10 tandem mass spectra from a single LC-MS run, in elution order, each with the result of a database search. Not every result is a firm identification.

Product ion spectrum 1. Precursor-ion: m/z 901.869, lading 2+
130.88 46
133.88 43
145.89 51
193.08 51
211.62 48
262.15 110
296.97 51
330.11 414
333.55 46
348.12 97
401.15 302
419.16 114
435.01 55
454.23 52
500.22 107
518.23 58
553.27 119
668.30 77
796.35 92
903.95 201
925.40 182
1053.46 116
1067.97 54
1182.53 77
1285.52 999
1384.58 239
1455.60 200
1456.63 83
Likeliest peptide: EAM[Oxidation]AVCEQEQDYQSR (firm)
Monoisotopic mass: 1801.7247 Da
Peak identities:
- y(2), 262.15
- y(4), 553.27
- y(5), 668.30
- y(6), 796.35
- y(7), 925.40
- y(8), 1053.46
- y(10), 1285.52
- y(11), 1384.58
- y(12), 1455.60
- b(3), 348.12
- b(4), 419.16
- b(5), 518.23
- b(3)-H2O, 330.11
- b(4)-H2O, 401.15
- b(5)-CH4SO, 454.23
- b(5)-H2O, 500.22

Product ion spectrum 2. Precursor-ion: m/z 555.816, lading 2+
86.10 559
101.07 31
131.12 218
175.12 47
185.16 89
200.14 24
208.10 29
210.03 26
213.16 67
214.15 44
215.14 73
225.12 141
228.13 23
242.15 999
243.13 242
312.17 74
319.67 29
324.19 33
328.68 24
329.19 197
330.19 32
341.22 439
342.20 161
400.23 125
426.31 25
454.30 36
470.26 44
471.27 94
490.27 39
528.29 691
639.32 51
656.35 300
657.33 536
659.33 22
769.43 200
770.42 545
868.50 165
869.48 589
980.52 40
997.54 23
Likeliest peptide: LQVIQ[Deamidated]GAAPGR (firm)
Monoisotopic mass: 1109.6193 Da
Peak identities:
- y(1), 175.12
- y(3), 329.19
- y(4), 400.23
- y(5), 471.27
- y(6), 528.29
- y(7), 657.33
- y(8), 770.42
- y(9), 869.48
- y(10), 997.54
- b(2), 242.15
- b(3), 341.22
- b(4), 454.30
- y(3)-NH3, 312.17
- y(10)-NH3, 980.52
- b(2)-NH3, 225.12
- b(3)-NH3, 324.19
- a(2), 214.15
- a(4), 426.31
- internal-VI-CO, 185.16
- internal-QV-CO, 200.14
- internal-VI, 213.16
- internal-IQ[Deamidated]-CO, 215.14
- internal-QV, 228.13
- internal-IQ[Deamidated], 243.13
- internal-VIQ[Deamidated], 342.20
- internal-QVIQ[Deamidated], 470.26
- L/I immonium, 86.10
- Q immonium, 101.07

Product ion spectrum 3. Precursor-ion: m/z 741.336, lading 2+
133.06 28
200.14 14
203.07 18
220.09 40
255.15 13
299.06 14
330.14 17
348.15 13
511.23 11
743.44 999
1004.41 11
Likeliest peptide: QVFNEQQM[Oxidation]IQSN (good)
Monoisotopic mass: 1480.6616 Da | Peptide ends: one end was not made by the enzyme
Peak identities:
- y(1), 133.06
- y(2), 220.09
- y(3), 348.15
- y(2)-NH3, 203.07
- y(3)-H2O, 330.14
- b(8)-NH3, 1004.41
- a(2), 200.14

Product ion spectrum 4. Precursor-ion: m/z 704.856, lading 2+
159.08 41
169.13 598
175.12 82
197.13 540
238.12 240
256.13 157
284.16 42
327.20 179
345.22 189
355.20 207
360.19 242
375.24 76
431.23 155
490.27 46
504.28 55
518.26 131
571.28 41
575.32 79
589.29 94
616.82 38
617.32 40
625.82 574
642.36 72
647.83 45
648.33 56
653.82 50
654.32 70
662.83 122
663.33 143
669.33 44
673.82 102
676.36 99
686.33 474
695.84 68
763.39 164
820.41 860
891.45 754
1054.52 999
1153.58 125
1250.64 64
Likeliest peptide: ASPVYAGSTAESLR (firm)
Monoisotopic mass: 1407.6994 Da | Peptide ends: one end was not made by the enzyme
Peak identities:
- y(1), 175.12
- y(3), 375.24
- y(4), 504.28
- y(5), 575.32
- y(6), 676.36
- y(7), 763.39
- y(8), 820.41
- y(9), 891.45
- y(10), 1054.52
- y(11), 1153.58
- y(12), 1250.64
- y(12) 2+, 625.82
- b(2), 159.08
- b(3), 256.13
- b(4), 355.20
- b(5), 518.26
- b(6), 589.29
- y(12)-H2O 2+, 616.82
- b(3)-H2O, 238.12
- b(6)-H2O, 571.28
- a(4), 327.20
- a(5), 490.27
- internal-PV-CO, 169.13
- internal-PV, 197.13
- internal-SPV, 284.16
- internal-PVY, 360.19
- internal-PVYA, 431.23
- y(12)-H2O 2+ isotope, 617.32

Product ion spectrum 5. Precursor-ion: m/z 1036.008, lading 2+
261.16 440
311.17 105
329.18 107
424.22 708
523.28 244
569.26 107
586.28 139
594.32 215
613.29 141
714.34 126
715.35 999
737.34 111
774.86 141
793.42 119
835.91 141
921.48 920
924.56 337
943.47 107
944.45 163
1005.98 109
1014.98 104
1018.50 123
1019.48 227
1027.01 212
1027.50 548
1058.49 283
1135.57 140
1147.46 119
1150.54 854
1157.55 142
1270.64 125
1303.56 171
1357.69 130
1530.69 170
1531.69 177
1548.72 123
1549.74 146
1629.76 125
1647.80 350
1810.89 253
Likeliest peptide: unidentified

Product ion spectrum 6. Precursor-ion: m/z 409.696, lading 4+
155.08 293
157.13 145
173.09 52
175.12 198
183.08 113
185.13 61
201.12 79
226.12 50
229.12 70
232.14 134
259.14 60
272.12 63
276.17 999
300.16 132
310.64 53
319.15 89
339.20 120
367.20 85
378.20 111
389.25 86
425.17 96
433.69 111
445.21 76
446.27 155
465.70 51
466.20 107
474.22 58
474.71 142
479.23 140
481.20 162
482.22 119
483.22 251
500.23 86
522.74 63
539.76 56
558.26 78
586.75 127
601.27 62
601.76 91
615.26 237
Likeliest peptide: unknown

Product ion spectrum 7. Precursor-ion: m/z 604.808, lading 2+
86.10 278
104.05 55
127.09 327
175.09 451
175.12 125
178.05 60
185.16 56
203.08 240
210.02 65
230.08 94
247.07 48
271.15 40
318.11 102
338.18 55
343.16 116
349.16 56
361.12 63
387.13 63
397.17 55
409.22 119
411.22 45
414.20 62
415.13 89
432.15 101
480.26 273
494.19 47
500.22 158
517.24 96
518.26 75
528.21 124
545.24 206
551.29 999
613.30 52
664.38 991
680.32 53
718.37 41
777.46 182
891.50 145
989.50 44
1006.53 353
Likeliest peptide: AMDNLIAAAYR (firm)
Monoisotopic mass: 1207.6019 Da | Peptide ends: one end was not made by the enzyme
Peak identities:
- y(1), 175.12
- y(2), 338.18
- y(3), 409.22
- y(4), 480.26
- y(5), 551.29
- y(6), 664.38
- y(7), 777.46
- y(8), 891.50
- y(9), 1006.53
- b(2), 203.08
- b(3), 318.11
- b(4), 432.15
- b(5), 545.24
- y(9)-NH3, 989.50
- b(4)-NH3, 415.13
- b(5)-NH3, 528.21
- a(2), 175.09
- a(5), 517.24
- internal-DN, 230.08
- internal-MD, 247.07
- internal-DNL, 343.16
- internal-MDN, 361.12
- L/I immonium, 86.10
- M immonium, 104.05

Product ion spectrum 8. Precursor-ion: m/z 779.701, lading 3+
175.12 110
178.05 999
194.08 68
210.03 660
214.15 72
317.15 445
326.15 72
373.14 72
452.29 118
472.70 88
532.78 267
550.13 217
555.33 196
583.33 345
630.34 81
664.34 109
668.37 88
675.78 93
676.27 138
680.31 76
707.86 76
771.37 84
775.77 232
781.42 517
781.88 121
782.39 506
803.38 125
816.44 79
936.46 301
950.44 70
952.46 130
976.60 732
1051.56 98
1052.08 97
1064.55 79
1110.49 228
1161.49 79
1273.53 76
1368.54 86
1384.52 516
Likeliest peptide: RPDIVSPGGNAYGEEMTATCLR (tentative)
Peak identities:
- y(1), 175.12
- y(6), 664.34
- y(10), 1110.49
- y(11), 1273.53
- b(6), 668.37
- b(11), 1064.55
- b(11) 2+, 532.78

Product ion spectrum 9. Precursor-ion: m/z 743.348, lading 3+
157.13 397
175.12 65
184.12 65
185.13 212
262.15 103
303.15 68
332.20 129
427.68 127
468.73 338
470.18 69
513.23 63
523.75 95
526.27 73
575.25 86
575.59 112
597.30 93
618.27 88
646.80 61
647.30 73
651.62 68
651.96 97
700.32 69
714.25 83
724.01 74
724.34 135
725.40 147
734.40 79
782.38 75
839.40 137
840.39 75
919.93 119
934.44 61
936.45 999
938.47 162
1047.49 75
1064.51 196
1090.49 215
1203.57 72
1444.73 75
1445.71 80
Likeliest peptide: no reliable match

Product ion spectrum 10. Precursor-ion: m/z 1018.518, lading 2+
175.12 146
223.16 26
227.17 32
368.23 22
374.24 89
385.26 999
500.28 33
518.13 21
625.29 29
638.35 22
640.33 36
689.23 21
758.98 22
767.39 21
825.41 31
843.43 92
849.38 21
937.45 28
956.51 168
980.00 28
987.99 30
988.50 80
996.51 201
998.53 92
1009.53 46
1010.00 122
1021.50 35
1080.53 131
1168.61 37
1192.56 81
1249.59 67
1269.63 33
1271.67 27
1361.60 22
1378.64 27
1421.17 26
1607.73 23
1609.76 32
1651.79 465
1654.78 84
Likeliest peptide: ILFLEETPDLSQQDPIR + a sodium ion in place of a proton (+21.982 Da) (site open) (good)
Peak identities:
- y(1), 175.12
- y(3), 385.26
- y(4), 500.28
- y(7), 843.43
- y(8), 956.51
- y(10), 1168.61
- y(11), 1269.63
- b(2), 227.17
- b(3), 374.24
- b(5), 638.35
- b(6), 767.39
- b(9), 1080.53
- b(14), 1651.79
- y(3)-NH3, 368.23
- y(7)-H2O, 825.41
- prec-NH3 2+, 1010.00

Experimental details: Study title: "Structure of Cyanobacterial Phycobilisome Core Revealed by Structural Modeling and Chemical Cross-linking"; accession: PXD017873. Sample: Synechocystis sp. PCC 6803 substr. GT-S. The sample: treatment: BS3 chemical cross-linking. For digestion, trypsin was used. Analysis was carried out on Q Exactive HF.